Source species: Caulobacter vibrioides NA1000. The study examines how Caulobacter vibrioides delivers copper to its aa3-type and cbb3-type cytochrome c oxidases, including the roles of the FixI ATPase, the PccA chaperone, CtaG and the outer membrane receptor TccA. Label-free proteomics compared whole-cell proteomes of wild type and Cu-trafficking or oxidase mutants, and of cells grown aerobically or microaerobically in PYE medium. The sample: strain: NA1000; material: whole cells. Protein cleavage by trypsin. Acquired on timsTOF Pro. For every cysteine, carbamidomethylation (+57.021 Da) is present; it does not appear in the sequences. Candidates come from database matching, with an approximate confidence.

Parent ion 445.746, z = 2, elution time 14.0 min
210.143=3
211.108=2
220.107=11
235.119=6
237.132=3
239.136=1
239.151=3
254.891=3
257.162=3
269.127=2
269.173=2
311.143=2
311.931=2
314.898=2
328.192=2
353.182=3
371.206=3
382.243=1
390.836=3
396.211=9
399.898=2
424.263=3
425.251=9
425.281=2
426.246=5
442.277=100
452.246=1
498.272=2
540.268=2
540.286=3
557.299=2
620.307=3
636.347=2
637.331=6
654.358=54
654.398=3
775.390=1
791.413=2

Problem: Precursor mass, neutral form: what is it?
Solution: 889.477 Da = 2 × (m/z − 1.00728).

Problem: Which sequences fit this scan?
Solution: VHPDPAVR (99%)

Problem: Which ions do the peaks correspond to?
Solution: y4 (442.277), y5 +D (557.299), y6 +P (654.358), y7 +H (791.413), y7^2 (396.211), b2 +VH (237.132), y2-NH3 (257.162), y3-NH3 (328.192), y4-H2O (424.263), y4-NH3 (425.251), y5-NH3 (540.286), y6-H2O (636.347), y6-NH3 (637.331), int. HP (235.119)